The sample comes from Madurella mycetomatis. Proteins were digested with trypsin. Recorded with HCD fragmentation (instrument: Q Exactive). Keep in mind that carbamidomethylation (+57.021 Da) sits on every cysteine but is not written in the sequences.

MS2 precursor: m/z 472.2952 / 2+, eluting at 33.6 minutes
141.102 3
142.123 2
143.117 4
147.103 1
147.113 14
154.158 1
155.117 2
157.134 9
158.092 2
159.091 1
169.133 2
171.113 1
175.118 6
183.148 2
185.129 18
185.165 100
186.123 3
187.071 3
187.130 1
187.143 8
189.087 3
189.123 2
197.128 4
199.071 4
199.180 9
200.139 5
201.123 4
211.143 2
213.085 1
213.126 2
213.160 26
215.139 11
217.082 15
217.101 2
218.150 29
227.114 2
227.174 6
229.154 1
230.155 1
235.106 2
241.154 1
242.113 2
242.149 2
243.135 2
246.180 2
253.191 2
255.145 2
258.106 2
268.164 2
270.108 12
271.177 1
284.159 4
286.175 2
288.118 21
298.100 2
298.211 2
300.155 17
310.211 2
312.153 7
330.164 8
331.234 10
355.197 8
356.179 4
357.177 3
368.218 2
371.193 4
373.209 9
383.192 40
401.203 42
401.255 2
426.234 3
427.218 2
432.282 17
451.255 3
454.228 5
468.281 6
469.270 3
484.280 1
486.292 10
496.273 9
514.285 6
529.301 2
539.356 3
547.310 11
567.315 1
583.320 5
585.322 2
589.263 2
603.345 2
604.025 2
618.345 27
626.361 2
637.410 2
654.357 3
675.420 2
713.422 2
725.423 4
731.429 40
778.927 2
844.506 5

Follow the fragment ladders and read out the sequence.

Precursor: m/z 472.2952; charge: 2+; neutral mass: 942.576 Da.

y ions, from the C-terminus, starting at water plus a proton (19.018):
y1 147.113: +128.095 = K
y2 218.150: +71.037 = A
y3 331.234: +113.084 = L/I
y4 432.282: +101.048 = T
y5 547.310: +115.028 = D
y6 618.345: +71.035 = A
y7 731.429: +113.084 = L/I
y8 844.506: +113.077 = L/I
From the last y ion up to MH+: 99.08 = V

The spectrum matches VILADTIAK, whose calculated mass is 942.575 Da. The masses do not tell L from I, so that choice is not read from the ladders.

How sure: 0.99
Assignments: 147.11 (y(1)), 185.17 (a(2)), 200.14 (y(2)-H2O), 201.12 (y(2)-NH3), 213.16 (b(2)), 218.15 (y(2)), 268.16 (internal-TIA-H2O), 270.11 (internal-ADT-H2O), 286.18 (internal-TIA), 288.12 (internal-ADT), 298.21 (internal-ILA), 300.16 (internal-LAD), 312.15 (internal-DTI-H2O), 330.16 (internal-DTI), 331.23 (y(3)), 401.20 (internal-LADT), 432.28 (y(4)), 529.30 (y(5)-H2O), 547.31 (y(5)), 618.35 (y(6)), 713.42 (y(7)-H2O), 731.43 (y(7)), 844.51 (y(8))